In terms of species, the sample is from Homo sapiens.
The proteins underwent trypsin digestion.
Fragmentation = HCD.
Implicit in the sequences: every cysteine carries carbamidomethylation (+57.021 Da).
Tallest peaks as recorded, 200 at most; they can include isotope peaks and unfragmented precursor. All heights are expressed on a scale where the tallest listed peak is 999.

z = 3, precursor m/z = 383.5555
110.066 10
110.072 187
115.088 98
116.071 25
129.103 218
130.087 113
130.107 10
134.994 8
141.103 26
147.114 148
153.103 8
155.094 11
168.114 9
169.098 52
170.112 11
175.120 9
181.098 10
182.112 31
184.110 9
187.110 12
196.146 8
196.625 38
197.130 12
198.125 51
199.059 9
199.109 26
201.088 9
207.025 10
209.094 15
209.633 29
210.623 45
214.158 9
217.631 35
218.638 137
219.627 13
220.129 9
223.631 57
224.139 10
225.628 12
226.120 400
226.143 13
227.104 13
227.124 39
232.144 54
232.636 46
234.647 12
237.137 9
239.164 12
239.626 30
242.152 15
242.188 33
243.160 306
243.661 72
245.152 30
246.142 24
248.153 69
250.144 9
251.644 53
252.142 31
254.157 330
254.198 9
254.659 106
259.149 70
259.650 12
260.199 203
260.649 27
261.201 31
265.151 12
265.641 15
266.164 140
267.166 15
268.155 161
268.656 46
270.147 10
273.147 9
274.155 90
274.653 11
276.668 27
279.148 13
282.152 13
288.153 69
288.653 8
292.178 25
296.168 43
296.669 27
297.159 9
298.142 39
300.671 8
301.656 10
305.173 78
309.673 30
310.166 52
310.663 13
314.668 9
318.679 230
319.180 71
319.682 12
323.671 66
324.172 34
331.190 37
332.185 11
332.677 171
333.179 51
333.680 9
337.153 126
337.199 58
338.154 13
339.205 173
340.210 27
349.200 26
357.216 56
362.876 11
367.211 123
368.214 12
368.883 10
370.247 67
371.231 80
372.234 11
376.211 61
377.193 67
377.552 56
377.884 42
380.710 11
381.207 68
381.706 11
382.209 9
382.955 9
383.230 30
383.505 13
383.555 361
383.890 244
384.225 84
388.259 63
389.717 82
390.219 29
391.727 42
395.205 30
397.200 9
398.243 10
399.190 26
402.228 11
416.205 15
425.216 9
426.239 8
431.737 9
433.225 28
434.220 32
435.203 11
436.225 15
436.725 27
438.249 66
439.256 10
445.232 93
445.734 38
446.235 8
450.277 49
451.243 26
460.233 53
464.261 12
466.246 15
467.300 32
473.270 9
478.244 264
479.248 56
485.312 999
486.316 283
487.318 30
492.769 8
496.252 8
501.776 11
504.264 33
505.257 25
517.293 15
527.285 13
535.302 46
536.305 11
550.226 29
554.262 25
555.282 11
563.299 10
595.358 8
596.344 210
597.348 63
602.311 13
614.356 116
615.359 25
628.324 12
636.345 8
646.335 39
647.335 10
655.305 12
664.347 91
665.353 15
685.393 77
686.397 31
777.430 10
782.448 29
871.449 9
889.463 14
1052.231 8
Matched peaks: y1 at 147.11 | y2 at 260.20 | y3 at 388.26 | y4 at 485.31 | y4++ at 243.16 | y5 at 614.36 | y6 at 685.39 | y7 at 782.45 | y7++ at 391.73 | b2 at 266.16 | b3 at 367.21 | b3++ at 184.11 | b4 at 464.26 | b4++ at 232.64 | b5 at 535.30 | b5++ at 268.16 | b6 at 664.35 | b6++ at 332.68 | b7++ at 381.21 | b8 at 889.46 | b8++ at 445.23 | b9++ at 501.78 | y1-H2O at 129.10 | y1-NH3 at 130.09 | y2-H2O at 242.19 | y3-H2O at 370.25 | y3-NH3 at 371.23 | y4-H2O at 467.30 | y4-NH3++ at 234.65 | b2-H2O at 248.15 | b3-H2O at 349.20 | b4-H2O++ at 223.63 | b5-H2O at 517.29 | b5-H2O++ at 259.15 | b6-H2O at 646.34 | b6-H2O++ at 323.67 | b8-H2O at 871.45 | b8-H2O++ at 436.23 | b8-NH3++ at 436.73 | b9-H2O++ at 492.77 | precursor-H2O+++ at 377.55 | precursor+++ at 383.56 | PA-CO internal at 141.10 | PA internal at 169.10 | TP-H2O internal at 181.10 | PQ-CO internal at 198.13 | TP internal at 199.11 | AQ[+0.9840] internal at 201.09 | QL-CO internal at 214.16 | PQ internal at 226.12 | Q[+0.9840]P internal at 227.10 | QL internal at 242.15 | TPA internal at 270.15 | PAQ[+0.9840] internal at 298.14 | PQL internal at 339.21 | KTPA internal at 398.24 | TPAQ[+0.9840] internal at 399.19 | PAQ[+0.9840]PQL internal at 636.35 | immonium H at 110.07 | y1-H2O 13C at 130.11 | PQ internal 13C at 227.12 | y4++ 13C at 243.66 | b5-H2O++ 13C at 259.65 | y2 13C at 261.20 | b2 13C at 267.17 | b5++ 13C at 268.66 | b6-H2O++ 13C at 324.17 | b6++ 13C at 333.18 | b6++ 13C2 at 333.68 | PQL internal 13C at 340.21 | b3 13C at 368.21 | y3-NH3 13C at 372.23 | precursor-H2O+++ 13C at 377.88 | b7++ 13C at 381.71 | b7++ 13C2 at 382.21 | precursor+++ 13C at 383.89 | precursor+++ 13C2 at 384.23 | b8++ 13C at 445.73 | b8++ 13C2 at 446.24 | y4 13C at 486.32 | y4 13C2 at 487.32 | b5 13C at 536.31 | y5 13C at 615.36 | b6-H2O 13C at 647.34 | b6 13C at 665.35 | y6 13C at 686.40
Call: HKTPAQ[+0.9840]PQLK
How sure: 99%
Competing matches: n/a
Mods: deamidation on Q6; Elemental formula: C51H85N15O15; Theoretical neutral mass: 1147.6350 Da; Cleavages seen: 8 of 9; From protein: Angiopoietin-related protein 7 (ANGPTL7, O43827); Location: 32-41; Observed mass: 1147.645 Da; Order not fixed by the main ion series: H1-K2